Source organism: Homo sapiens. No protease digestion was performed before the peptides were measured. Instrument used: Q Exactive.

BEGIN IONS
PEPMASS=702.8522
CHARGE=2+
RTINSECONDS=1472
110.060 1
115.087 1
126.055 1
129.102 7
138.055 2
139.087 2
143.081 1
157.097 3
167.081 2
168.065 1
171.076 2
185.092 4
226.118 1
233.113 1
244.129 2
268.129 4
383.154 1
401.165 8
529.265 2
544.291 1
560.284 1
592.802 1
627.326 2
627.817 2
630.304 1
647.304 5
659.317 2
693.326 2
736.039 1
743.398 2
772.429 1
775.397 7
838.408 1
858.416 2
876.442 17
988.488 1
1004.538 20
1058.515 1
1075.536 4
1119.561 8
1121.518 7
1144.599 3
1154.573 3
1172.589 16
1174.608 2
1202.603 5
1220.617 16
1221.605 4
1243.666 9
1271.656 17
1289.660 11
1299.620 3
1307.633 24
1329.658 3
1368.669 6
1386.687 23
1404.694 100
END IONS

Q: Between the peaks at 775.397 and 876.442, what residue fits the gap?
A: A residue mass of 101.048, that of threonine (T), matches the observed gap of 101.045.

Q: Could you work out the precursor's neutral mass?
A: 1403.690 Da [(m/z − 1.00728) × 2].

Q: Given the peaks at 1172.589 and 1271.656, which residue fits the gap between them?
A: The gap is 99.067, which matches valine (V), residue mass 99.068.

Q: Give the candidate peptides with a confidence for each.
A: PSTDKTKREEVD
Confidence: high, 99%

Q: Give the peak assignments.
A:
1404.694  precursor+
1307.633  y11+
1004.538  y8+
1271.656  b11+
876.442  y7+
1220.617  y10+
1172.589  b10+
1243.666  a11+
401.165  b4+
1119.561  y9+
775.397  y6+
1202.603  y10-H2O+
647.304  y5+
185.092  b2+
268.129  b3-H2O+
157.097  a2+
1144.599  a10+
1154.573  b10-H2O+
858.416  y7-H2O+
627.326  b11-H2O++
167.081  b2-H2O+
529.265  b5+
627.817  b11-NH3++
244.129  internal DK
233.113  y2+
630.304  b6+
560.284  y9++
383.154  b4-H2O+

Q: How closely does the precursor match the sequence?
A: Compared with the calculated m/z (702.8519), the error amounts to +0.4 ppm.

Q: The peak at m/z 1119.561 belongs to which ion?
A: Peak at m/z 1119.561, assigned y9+: the last 9 residues (DKTKREEVD), charge 1+.

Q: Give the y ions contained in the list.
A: y2, y5, y6, y7, y8, y9, y10 and y11.

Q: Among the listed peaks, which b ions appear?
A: b2, b4, b5, b6, b10 and b11.